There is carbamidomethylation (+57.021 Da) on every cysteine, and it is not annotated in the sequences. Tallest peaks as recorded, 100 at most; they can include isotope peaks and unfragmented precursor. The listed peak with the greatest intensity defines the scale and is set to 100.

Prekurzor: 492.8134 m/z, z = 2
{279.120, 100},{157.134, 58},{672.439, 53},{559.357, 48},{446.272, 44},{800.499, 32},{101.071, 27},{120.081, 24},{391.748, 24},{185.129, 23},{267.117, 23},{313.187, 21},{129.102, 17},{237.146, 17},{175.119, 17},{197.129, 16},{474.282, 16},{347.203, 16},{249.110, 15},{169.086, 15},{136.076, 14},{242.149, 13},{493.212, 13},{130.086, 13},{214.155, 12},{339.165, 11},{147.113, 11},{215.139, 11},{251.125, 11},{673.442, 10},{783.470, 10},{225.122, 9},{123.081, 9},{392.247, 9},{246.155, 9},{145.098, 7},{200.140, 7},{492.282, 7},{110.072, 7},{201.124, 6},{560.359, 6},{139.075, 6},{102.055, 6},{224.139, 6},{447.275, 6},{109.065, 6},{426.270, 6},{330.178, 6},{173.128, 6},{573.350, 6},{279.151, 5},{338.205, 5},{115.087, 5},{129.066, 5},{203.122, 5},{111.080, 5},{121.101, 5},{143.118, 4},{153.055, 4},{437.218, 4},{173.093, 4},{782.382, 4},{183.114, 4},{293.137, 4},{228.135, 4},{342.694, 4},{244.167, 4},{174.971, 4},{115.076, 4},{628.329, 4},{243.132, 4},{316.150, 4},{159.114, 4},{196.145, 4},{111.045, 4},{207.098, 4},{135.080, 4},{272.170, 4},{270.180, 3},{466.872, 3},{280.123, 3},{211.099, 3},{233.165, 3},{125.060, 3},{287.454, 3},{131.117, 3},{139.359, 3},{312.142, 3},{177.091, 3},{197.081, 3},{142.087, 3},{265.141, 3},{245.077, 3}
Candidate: ALQLIVTAR
Posterior probability: 99%
Error: -0.5 ppm
Share of listed intensity explained: 41%
Measured neutral mass: 983.612 Da
Fragment ions:
175.119 y1
246.155 y2
347.203 y3
446.272 y4
559.357 y5
672.439 y6
800.499 y7
185.129 b2
313.187 b3
426.270 b4
330.178 y3-NH3
783.470 y7-NH3
391.748 y7-H2O++
157.134 a2
101.071 imm Q
392.247 y7-H2O++ 13C
447.275 y4 13C
560.359 y5 13C
673.442 y6 13C

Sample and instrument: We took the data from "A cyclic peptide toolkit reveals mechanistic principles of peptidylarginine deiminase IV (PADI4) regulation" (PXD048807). The sample under study is from Mus musculus. Streptavidin pull-down with biotinylated peptides, short SDS-PAGE run, in-gel reduction/alkylation and trypsin digestion; nanoLC C18 60 min gradient, Q Exactive Plus DDA top20; Proteome Discoverer label-free quantification. The sample: strain: E14 mouse embryonic stem cells; material: cell lysate; genotype: stable expression of human PADI4; extract: cyclic peptide pull-down. Digestion of the proteins employed trypsin. Note that fragmentation was by HCD.